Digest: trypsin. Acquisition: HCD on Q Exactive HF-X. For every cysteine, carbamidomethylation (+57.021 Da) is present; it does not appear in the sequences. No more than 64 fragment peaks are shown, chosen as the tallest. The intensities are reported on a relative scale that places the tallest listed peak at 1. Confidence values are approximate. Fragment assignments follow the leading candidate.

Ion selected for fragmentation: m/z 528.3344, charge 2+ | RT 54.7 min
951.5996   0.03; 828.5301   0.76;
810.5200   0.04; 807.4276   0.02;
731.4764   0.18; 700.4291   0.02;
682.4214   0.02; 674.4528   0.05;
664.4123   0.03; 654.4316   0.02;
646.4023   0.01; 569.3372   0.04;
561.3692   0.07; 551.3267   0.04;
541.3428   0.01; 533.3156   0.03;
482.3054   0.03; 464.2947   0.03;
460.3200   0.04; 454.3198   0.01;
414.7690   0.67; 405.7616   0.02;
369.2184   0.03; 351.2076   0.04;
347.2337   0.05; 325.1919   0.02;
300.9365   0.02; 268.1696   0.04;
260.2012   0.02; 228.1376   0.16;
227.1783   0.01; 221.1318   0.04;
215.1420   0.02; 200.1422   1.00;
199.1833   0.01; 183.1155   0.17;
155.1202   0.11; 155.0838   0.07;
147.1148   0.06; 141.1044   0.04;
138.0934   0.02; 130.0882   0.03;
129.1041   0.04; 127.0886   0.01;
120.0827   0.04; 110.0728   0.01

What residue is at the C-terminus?
Lysine (K)

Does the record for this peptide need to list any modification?
The answer is no.

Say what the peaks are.
y1 +K 147.1148
y2 +L 260.2012
y3 +S 347.2337
y4 +L 460.3200
y5 +T 561.3692
y6 +L 674.4528
y7 +G 731.4764
y8 +P 828.5301
y8(2+) 414.7690
b2 +NL 228.1376
b3 +P 325.1919
y1-18 129.1041
y1-17 130.0882
y8-18 810.5200
y8-18(2+) 405.7616
a2 200.1422
int PG-28 127.0886
int PG 155.0838
int LT 215.1420
int LPG 268.1696
int PGLT 369.2184
int PGLTL 482.3054
int PGLTLS 569.3372

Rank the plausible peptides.
1. NLPGLTLSLK 99%